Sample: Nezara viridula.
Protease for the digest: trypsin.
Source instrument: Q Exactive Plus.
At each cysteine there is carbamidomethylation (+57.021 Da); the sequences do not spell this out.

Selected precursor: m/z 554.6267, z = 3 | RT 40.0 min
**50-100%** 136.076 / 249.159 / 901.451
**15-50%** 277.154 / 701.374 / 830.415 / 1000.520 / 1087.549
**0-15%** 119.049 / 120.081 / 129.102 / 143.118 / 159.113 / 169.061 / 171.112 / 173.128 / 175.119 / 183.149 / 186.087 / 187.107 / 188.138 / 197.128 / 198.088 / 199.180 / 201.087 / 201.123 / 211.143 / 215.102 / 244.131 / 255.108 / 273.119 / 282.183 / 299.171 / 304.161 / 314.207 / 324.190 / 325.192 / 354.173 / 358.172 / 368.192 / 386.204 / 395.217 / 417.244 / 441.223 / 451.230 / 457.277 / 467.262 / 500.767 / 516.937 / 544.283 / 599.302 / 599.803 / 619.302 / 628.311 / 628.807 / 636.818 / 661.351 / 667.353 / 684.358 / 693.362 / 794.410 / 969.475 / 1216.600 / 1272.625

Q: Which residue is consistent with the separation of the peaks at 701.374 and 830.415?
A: The peaks are 129.041 apart, matching glutamate (E) with residue mass 129.043.

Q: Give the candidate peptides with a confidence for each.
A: YILGQSVAEFHLER
Assignment confidence: 99%

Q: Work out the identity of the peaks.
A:
  120.081 Imm-F
  136.076 Imm-Y
  143.118 LG-CO internal
  159.113 SV-CO internal
  171.112 LG internal
  175.119 y1
  186.087 GQ internal
  187.107 SV internal
  201.087 AE internal
  249.159 a2
  255.108 GQS-H2O internal
  273.119 GQS internal
  277.154 b2
  299.171 LGQ internal
  304.161 y2
  386.204 LGQS internal
  417.244 y3
  451.230 y7++
  500.767 y8++
  544.283 y9++
  599.302 y10-H2O++
  599.803 y10-H2O++ M+1
  628.311 y11-NH3++
  628.807 y11-NH3++ M+1
  636.818 y11++
  693.362 y12++
  701.374 y5
  830.415 y6
  901.451 y7
  1000.520 y8
  1087.549 y9
  1272.625 y11

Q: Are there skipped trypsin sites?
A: It has none.

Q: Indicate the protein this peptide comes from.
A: Protein Malvolio (NEZAVI_LOCUS3472, A0A9P0H0A9), residues 538 to 551.

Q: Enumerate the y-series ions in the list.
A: y1, y2, y3, y5, y6, y7, y8, y9, y11 and y12.